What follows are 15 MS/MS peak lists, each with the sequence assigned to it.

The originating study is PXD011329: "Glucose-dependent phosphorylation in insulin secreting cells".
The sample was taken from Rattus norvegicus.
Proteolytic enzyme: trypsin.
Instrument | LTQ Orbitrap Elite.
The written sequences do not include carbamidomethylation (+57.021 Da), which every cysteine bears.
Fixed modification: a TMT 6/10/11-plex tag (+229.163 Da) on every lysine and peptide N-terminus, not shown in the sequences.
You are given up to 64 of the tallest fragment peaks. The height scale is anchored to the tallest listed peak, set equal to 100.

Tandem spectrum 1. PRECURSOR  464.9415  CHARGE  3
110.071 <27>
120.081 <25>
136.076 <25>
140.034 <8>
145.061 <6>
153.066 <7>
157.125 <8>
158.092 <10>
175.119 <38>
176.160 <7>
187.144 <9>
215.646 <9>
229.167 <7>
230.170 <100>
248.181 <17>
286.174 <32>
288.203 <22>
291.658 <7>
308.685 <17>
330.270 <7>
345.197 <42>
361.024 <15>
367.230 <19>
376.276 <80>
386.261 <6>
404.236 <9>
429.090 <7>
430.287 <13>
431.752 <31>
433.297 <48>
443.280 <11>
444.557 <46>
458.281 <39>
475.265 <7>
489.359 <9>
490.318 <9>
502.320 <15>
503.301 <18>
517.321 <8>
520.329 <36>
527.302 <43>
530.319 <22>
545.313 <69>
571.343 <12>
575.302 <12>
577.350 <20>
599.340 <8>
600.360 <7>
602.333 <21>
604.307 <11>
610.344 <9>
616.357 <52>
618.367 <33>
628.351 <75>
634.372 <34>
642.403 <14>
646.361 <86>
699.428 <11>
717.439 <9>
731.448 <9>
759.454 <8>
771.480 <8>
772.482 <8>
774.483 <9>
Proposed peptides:
1) DISTLNSGK, confident, 99%
Calculated monoisotopic mass: 1391.8026 Da
Mass error: +0.1 ppm
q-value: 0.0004
Protein's organism: Rattus norvegicus
Fragment matches:
376.28: y1
433.30: y2
520.33: y3
634.37: y4
345.20: b1
458.28: b2
545.31: b3
646.36: b4
502.32: y3-H2O
503.30: y3-NH3
616.36: y4-H2O
308.69: y4-H2O²⁺
527.30: b3-H2O
628.35: b4-H2O
430.29: a2
517.32: a3
618.37: a4
145.06: internal-SG
230.17: cleaved tag

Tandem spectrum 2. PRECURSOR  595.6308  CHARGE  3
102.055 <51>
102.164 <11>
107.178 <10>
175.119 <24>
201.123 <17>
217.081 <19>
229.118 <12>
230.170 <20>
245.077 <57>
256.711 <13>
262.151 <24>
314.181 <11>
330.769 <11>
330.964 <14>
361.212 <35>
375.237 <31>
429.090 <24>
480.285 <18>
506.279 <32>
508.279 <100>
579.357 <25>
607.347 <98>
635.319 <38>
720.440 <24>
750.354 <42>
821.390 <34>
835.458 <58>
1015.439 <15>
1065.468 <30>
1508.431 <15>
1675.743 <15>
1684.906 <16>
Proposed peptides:
1) MFVLDEADEMLSR, confident, 99%
Calculated monoisotopic mass: 1783.8687 Da
Mass error: +1.0 ppm
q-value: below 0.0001
Fragment matches:
175.12: y1
262.15: y2
375.24: y3
506.28: y4
635.32: y5
750.35: y6
821.39: y7
1065.47: y9
361.21: b1
508.28: b2
607.35: b3
720.44: b4
835.46: b5
480.29: a2
579.36: a3
201.12: internal-LS
217.08: internal-DE-CO
229.12: internal-LD
245.08: internal-DE
102.06: immonium E
230.17: cleaved tag

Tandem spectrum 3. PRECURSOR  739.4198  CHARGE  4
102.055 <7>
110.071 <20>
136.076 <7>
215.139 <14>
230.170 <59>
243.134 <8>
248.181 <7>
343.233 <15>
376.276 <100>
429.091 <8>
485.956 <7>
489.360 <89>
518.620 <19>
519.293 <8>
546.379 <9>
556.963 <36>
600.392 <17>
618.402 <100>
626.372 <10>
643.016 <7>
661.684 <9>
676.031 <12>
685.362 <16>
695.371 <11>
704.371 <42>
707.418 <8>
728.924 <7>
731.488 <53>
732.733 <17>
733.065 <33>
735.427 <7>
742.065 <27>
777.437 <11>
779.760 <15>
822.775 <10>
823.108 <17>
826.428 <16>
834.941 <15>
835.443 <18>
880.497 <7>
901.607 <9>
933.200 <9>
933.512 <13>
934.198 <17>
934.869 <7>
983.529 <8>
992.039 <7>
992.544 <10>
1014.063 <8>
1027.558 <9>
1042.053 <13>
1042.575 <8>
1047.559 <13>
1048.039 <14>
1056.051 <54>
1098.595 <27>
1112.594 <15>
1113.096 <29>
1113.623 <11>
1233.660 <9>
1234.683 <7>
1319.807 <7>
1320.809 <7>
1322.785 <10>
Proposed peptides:
1) IVSRPEELREDDVGTGAGLLEIK, fairly confident, 90%
Calculated monoisotopic mass: 2953.6490 Da
Mass error: +0.4 ppm
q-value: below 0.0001
Protein's organism: Rattus norvegicus
Fragment matches:
376.28: y1
489.36: y2
618.40: y3
731.49: y4
343.23: b4²⁺
777.44: b11²⁺
518.62: b11³⁺
834.94: b12²⁺
556.96: b12³⁺
661.68: b16³⁺
685.36: b17³⁺
1056.05: b18²⁺
704.37: b18³⁺
1112.59: b19²⁺
742.07: b19³⁺
779.76: b20³⁺
1233.66: b21²⁺
822.78: b21³⁺
600.39: y3-H2O
826.43: b12-NH3²⁺
215.14: internal-EL-CO
243.13: internal-EL
102.06: immonium E
230.17: cleaved tag
823.11: b21³⁺ M+1
835.44: b12²⁺ M+1
1113.10: b19²⁺ M+1

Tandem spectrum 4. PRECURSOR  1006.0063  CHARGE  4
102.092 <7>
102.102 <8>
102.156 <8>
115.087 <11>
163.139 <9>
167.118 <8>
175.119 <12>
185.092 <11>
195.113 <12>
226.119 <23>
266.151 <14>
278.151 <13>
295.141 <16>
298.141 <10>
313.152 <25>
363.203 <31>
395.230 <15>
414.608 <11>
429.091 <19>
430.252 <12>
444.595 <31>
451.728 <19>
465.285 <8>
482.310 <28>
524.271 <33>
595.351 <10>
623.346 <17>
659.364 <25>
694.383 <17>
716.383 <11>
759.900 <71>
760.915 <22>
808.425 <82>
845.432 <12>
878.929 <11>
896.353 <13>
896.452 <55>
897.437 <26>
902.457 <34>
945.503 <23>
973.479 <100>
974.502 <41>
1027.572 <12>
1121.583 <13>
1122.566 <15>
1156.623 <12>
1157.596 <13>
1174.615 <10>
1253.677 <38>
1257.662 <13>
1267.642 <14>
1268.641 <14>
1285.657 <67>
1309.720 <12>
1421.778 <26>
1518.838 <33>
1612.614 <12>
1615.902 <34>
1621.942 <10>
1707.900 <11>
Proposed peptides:
1) AETGAGEGAPSQPPTVEVASDPQPPPAPEASASASAPPLR, fairly confident, 90%
Calculated monoisotopic mass: 4019.9915 Da
Mass error: +1.1 ppm
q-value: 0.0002
Protein's organism: Rattus norvegicus
Fragment matches:
175.12: y1
482.31: y4
1027.57: y11
759.90: y16²⁺
808.43: y17²⁺
430.25: b2
659.36: b5
716.38: b6
845.43: b7
902.46: b8
973.48: b9
465.29: y4-NH3
623.35: y6-NH3
694.38: y7-NH3
226.12: internal-GAP
266.15: internal-PPA
295.14: internal-PSQ-H2O
298.14: internal-APE
313.15: internal-PSQ
363.20: internal-PPPA
395.23: internal-PPTV
524.27: internal-PPTVE

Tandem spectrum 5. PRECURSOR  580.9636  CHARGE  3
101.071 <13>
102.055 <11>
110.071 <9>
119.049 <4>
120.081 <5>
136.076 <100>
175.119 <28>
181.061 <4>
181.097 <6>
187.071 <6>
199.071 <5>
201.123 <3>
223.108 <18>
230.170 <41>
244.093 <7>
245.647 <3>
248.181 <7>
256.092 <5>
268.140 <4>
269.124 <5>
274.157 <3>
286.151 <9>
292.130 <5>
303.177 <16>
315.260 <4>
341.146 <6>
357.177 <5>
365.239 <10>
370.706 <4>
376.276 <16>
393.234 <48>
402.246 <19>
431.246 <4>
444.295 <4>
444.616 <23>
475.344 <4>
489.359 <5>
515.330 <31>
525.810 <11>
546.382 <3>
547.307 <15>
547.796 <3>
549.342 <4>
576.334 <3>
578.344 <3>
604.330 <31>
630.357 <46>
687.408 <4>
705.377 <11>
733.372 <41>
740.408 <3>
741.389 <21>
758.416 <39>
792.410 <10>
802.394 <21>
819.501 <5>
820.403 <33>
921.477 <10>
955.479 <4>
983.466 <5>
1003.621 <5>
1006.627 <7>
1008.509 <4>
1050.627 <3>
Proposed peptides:
1) YPGGESYQDLVQR, confident, 99%
Calculated monoisotopic mass: 1739.8682 Da
Mass error: +0.5 ppm
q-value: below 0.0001
Protein's organism: Rattus norvegicus
Fragment matches:
175.12: y1
303.18: y2
402.25: y3
515.33: y4
630.36: y5
758.42: y6
921.48: y7
1008.51: y8
393.23: b1
547.31: b3
604.33: b4
733.37: b5
820.40: b6
983.47: b7
286.15: y2-NH3
740.41: y6-H2O
741.39: y6-NH3
370.71: y6-H2O²⁺
802.39: b6-H2O
365.24: a1
576.33: a4
705.38: a5
792.41: a6
187.07: internal-GE
244.09: internal-QD
292.13: internal-YQ
341.15: internal-PGGE
357.18: internal-QDL
101.07: immonium Q
102.06: immonium E
136.08: immonium Y
230.17: cleaved tag

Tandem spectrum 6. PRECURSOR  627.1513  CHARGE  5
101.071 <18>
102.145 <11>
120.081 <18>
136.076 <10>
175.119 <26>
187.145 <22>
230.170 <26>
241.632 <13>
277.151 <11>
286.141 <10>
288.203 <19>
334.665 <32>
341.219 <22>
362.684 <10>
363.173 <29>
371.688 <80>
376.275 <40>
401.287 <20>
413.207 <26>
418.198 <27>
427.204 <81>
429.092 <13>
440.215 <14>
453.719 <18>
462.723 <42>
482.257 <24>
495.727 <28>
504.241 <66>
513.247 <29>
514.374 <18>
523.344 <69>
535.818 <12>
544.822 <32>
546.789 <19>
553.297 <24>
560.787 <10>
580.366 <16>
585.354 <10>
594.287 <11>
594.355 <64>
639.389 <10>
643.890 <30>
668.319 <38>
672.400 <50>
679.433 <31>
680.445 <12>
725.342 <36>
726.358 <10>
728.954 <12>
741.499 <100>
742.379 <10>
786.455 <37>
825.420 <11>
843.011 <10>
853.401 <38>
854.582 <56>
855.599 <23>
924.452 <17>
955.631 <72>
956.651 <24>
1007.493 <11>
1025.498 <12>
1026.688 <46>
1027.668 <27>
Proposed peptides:
1) KEDVGTVVGIDLGTTYSCVGVFK, fairly confident, 90%
Calculated monoisotopic mass: 3130.7193 Da
Mass error: +0.3 ppm
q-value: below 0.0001
Protein's organism: Rattus norvegicus
Fragment matches:
376.28: y1
523.34: y2
679.43: y4
544.82: b6²⁺
594.36: b7²⁺
643.89: b8²⁺
672.40: b9²⁺
786.46: b11²⁺
535.82: b6-H2O²⁺
585.35: b7-H2O²⁺
286.14: internal-GID
120.08: immonium F
136.08: immonium Y
230.17: cleaved tag

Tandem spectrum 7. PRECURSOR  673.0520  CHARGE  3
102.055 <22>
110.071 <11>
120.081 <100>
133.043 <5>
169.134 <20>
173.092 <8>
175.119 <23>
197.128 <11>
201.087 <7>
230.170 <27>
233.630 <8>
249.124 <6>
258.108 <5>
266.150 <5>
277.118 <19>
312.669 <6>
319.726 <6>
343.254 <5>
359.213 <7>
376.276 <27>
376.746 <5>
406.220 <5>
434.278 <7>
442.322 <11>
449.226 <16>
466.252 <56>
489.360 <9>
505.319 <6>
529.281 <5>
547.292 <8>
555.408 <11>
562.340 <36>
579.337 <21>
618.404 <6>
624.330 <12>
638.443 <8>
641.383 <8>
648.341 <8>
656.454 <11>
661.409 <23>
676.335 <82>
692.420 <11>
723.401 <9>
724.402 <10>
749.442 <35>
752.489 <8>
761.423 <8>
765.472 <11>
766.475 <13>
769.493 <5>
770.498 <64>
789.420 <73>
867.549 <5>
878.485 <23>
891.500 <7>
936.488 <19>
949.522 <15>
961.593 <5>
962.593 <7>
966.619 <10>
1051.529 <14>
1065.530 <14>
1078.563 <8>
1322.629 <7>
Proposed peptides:
1) IVLTNPVCTEVGEK, confident, 99%
Calculated monoisotopic mass: 2016.1331 Da
Mass error: +0.5 ppm
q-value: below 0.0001
Fragment matches:
376.28: y1
505.32: y2
562.34: y3
661.41: y4
891.50: y6
1051.53: y7
624.33: y9²⁺
343.25: b1
442.32: b2
555.41: b3
656.45: b4
770.50: b5
867.55: b6
966.62: b7
638.44: b4-H2O
752.49: b5-H2O
102.06: immonium E
133.04: immonium C(cam)
230.17: cleaved tag

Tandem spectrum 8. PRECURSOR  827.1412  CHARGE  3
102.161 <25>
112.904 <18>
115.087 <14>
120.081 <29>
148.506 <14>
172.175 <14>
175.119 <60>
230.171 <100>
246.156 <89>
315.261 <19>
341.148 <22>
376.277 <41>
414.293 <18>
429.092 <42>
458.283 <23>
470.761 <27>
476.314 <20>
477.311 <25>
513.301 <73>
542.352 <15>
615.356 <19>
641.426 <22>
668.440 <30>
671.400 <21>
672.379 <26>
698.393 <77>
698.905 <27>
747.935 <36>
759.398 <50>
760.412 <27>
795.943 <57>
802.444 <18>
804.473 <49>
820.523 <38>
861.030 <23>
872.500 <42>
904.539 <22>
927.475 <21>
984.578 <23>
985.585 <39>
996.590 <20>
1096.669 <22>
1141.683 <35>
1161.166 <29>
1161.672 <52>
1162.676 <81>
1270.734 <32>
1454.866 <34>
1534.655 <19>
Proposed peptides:
1) LVSRPQDALEGVILSPSLEAR, fairly confident, 90%
Calculated monoisotopic mass: 2478.4009 Da
Mass error: +0.4 ppm
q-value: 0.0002
Protein's organism: Rattus norvegicus
Fragment matches:
175.12: y1
246.16: y2
672.38: y6
759.40: y7
872.50: y8
985.59: y9
1141.68: y11
1270.73: y12
513.30: b7²⁺
698.39: b11²⁺
747.94: b12²⁺
804.47: b13²⁺
861.03: b14²⁺
904.54: b15²⁺
996.59: b17²⁺
668.44: b4-NH3
795.94: b13-NH3²⁺
315.26: a1
341.15: internal-PQD
230.17: cleaved tag

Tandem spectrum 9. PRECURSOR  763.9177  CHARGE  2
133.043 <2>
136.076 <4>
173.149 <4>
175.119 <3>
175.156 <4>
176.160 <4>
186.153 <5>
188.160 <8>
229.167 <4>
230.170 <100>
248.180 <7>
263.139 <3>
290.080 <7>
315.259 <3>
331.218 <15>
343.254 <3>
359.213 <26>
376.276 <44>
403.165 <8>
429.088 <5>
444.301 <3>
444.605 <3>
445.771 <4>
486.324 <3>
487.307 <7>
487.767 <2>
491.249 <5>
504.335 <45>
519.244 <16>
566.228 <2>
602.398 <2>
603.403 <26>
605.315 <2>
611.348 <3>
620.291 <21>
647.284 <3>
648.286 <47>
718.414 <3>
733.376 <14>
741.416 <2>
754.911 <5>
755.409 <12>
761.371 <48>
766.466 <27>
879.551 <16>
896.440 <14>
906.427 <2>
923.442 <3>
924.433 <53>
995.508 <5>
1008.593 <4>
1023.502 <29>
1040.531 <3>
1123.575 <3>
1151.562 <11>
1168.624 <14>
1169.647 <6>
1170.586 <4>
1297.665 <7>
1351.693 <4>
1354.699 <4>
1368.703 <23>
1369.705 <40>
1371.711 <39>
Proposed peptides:
1) ECELYVQK, confident, 99%
Calculated monoisotopic mass: 1525.8216 Da
Mass error: -0.5 ppm
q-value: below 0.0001
Protein's organism: Rattus norvegicus
Fragment matches:
376.28: y1
504.34: y2
603.40: y3
766.47: y4
879.55: y5
1008.59: y6
1168.62: y7
359.21: b1
519.24: b2
648.29: b3
761.37: b4
924.43: b5
1023.50: b6
1151.56: b7
486.32: y2-H2O
487.31: y2-NH3
906.43: b5-H2O
331.22: a1
491.25: a2
620.29: a3
733.38: a4
896.44: a5
995.51: a6
754.91: p-H2O²⁺
755.41: p-NH3²⁺
263.14: internal-YV
290.08: internal-CE
403.17: internal-CEL
566.23: internal-CELY
133.04: immonium C(cam)
136.08: immonium Y
230.17: cleaved tag

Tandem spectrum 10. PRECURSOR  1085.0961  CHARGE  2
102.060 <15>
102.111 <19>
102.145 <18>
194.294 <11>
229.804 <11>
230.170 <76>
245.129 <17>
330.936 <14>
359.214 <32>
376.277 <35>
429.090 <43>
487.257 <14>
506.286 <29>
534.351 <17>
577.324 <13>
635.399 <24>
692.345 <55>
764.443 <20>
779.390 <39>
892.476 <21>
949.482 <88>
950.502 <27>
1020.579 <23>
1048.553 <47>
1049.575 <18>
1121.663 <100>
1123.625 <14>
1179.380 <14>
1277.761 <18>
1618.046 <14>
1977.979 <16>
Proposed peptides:
1) EFADSLGVPFLETSAK, confident, 99%
Calculated monoisotopic mass: 2168.1771 Da
Mass error: +0.3 ppm
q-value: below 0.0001
Fragment matches:
376.28: y1
534.35: y3
635.40: y4
764.44: y5
1121.66: y8
1277.76: y10
359.21: b1
506.29: b2
577.32: b3
692.35: b4
779.39: b5
892.48: b6
949.48: b7
1048.55: b8
245.13: internal-PF
487.26: internal-PFLE
230.17: cleaved tag

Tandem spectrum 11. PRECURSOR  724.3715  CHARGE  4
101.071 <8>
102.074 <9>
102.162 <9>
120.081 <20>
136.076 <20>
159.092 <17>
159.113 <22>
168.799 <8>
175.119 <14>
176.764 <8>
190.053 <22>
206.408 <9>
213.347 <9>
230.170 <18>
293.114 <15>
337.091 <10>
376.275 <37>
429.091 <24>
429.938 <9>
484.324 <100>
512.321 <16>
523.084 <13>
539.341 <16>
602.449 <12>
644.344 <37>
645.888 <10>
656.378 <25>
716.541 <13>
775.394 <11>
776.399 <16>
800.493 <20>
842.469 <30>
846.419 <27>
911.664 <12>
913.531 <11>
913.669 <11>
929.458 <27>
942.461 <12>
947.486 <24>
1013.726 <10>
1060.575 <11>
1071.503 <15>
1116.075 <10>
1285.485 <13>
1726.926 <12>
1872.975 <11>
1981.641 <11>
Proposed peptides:
1) LEGDMATIQVYEETSGVSVGDPVLR, fairly confident, 90%
Calculated monoisotopic mass: 2893.4582 Da
Mass error: -0.4 ppm
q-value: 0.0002
Protein's organism: Rattus norvegicus
Fragment matches:
175.12: y1
484.32: y4
656.38: y6
842.47: y8
644.34: b4
775.39: b5
846.42: b6
947.49: b7
1060.58: b8
929.46: b7-H2O
101.07: immonium Q
136.08: immonium Y
230.17: cleaved tag

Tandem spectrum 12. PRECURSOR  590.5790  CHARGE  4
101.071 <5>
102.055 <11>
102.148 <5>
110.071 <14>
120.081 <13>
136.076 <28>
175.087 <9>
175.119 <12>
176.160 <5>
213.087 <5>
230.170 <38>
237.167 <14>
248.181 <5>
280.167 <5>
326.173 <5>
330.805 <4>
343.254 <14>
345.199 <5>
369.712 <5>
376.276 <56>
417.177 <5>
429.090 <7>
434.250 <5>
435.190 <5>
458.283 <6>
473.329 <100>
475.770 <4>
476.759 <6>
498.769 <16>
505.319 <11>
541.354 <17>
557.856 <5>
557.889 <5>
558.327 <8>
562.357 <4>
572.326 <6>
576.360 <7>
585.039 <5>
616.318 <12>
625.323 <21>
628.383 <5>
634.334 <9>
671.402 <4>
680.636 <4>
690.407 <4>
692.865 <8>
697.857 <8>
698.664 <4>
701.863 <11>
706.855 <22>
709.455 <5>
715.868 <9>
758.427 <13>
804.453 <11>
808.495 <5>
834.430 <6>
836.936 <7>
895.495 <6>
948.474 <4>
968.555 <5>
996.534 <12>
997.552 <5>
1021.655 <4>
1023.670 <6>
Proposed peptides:
1) LDNVSHTPSSYIETLPK, confident, 99%
Calculated monoisotopic mass: 2358.2837 Da
Mass error: +1.4 ppm
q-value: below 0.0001
Fragment matches:
376.28: y1
473.33: y2
237.17: y2²⁺
343.25: b1
458.28: b2
572.33: b3
671.40: b4
758.43: b5
895.50: b6
996.53: b7
498.77: b7²⁺
634.33: b10²⁺
715.87: b11²⁺
836.94: b13²⁺
625.32: b10-H2O²⁺
706.86: b11-H2O²⁺
435.19: internal-PSSY
102.06: immonium E
110.07: immonium H
136.08: immonium Y
230.17: cleaved tag

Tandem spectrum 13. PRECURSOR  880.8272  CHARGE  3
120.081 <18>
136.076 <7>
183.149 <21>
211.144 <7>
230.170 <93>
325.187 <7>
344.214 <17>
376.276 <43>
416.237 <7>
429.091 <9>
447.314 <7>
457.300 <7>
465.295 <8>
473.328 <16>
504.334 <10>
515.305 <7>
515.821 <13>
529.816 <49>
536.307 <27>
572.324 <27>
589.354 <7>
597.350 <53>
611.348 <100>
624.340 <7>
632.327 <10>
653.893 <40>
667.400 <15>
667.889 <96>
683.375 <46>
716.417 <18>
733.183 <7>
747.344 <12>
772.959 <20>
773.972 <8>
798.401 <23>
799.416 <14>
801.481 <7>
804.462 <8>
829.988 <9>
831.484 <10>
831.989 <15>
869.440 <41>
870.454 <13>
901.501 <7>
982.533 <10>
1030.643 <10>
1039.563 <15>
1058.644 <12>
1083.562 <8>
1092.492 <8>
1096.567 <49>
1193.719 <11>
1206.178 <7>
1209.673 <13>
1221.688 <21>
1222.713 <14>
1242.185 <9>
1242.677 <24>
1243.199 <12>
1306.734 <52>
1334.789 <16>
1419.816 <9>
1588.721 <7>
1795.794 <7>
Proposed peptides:
1) NLDKEYLPIGGLADFCK, confident, 99%
Calculated monoisotopic mass: 2639.4601 Da
Mass error: -0.1 ppm
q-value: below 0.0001
Fragment matches:
376.28: y1
536.31: y2
683.38: y3
798.40: y4
869.44: y5
982.53: y6
1096.57: y8
344.21: b1
457.30: b2
572.32: b3
465.30: b4²⁺
529.82: b5²⁺
1221.69: b6
611.35: b6²⁺
667.89: b7²⁺
716.42: b8²⁺
772.96: b9²⁺
829.99: b11²⁺
183.15: internal-LP-CO
211.14: internal-LP
325.19: internal-PIGG
120.08: immonium F
136.08: immonium Y
230.17: cleaved tag

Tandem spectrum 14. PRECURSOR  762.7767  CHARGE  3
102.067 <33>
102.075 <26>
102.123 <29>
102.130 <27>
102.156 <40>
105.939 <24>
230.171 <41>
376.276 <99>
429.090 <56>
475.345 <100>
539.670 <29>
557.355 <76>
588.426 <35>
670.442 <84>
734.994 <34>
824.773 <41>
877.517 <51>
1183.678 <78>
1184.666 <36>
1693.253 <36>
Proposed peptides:
1) DVLILGGGDGGILCEIVK, fairly confident, 90%
Calculated monoisotopic mass: 2285.3070 Da
Mass error: +0.5 ppm
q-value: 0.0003
Fragment matches:
376.28: y1
475.35: y2
588.43: y3
877.52: y5
557.36: b3
670.44: b4
1183.68: b11
230.17: cleaved tag

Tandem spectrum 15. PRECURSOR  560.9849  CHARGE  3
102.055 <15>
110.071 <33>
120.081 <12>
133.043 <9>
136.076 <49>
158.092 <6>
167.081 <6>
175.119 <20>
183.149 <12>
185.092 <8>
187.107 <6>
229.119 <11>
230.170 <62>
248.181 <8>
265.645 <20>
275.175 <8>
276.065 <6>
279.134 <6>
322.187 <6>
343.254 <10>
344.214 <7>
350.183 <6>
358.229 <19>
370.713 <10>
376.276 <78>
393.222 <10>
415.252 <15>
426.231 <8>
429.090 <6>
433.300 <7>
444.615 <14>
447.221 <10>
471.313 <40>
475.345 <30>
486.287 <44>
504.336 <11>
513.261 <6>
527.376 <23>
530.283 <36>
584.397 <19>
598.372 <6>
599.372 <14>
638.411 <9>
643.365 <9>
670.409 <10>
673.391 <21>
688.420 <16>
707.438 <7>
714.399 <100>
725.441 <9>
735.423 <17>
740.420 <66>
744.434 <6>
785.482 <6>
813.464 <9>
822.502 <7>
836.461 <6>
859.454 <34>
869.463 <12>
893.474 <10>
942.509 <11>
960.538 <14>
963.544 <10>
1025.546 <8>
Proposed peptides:
1) QLICDPSYVK, confident, 99%
Calculated monoisotopic mass: 1679.9322 Da
Mass error: +0.4 ppm
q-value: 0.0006
Protein's organism: Rattus norvegicus
Fragment matches:
376.28: y1
475.35: y2
638.41: y3
725.44: y4
358.23: b1
471.31: b2
584.40: b3
744.43: b4
859.45: b5
447.22: internal-PSYV
133.04: immonium C(cam)
136.08: immonium Y
230.17: cleaved tag